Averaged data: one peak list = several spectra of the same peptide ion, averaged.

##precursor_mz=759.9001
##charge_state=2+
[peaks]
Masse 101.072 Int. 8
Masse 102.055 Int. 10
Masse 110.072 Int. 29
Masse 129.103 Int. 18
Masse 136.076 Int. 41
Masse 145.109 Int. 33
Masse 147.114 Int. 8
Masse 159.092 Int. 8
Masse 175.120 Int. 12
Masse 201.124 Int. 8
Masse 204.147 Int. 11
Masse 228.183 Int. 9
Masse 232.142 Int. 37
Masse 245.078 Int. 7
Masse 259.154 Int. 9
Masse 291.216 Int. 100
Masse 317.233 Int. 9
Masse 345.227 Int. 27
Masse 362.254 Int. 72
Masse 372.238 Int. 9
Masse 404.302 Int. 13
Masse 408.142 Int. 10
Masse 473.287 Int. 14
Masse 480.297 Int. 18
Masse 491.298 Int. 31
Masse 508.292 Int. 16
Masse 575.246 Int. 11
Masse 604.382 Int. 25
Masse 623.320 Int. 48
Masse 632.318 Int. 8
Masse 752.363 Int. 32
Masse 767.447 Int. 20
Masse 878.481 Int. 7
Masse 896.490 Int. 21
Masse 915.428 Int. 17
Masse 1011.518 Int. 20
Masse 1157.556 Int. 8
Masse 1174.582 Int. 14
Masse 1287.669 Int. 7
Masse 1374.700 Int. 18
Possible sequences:
- (+144.10)-SLYDEYLEAK(+144.10) 0.99
PTMs: an iTRAQ 4-plex tag on the N-terminus and an iTRAQ 4-plex tag on K10
Calculated monoisotopic mass: 1517.7857 Da
Matched intensity: 79%
Marked peaks: 102.055 -> immonium E, 136.076 -> immonium Y, 145.109 -> whole tag, 204.147 -> a1, 232.142 -> b1, 245.078 -> int. DE, 291.216 -> y1, 317.233 -> a2, 345.227 -> b2, 362.254 -> y2, 408.142 -> int. YDE, 473.287 -> y3-H2O, 480.297 -> a3, 491.298 -> y3, 508.292 -> b3, 604.382 -> y4, 623.320 -> b4, 752.363 -> b5, 767.447 -> y5, 878.481 -> y6-H2O, 896.490 -> y6, 915.428 -> b6, 1011.518 -> y7, 1157.556 -> b8, 1174.582 -> y8, 1287.669 -> y9

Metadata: organism=Plasmodium falciparum. MS/MS fragmentation: HCD.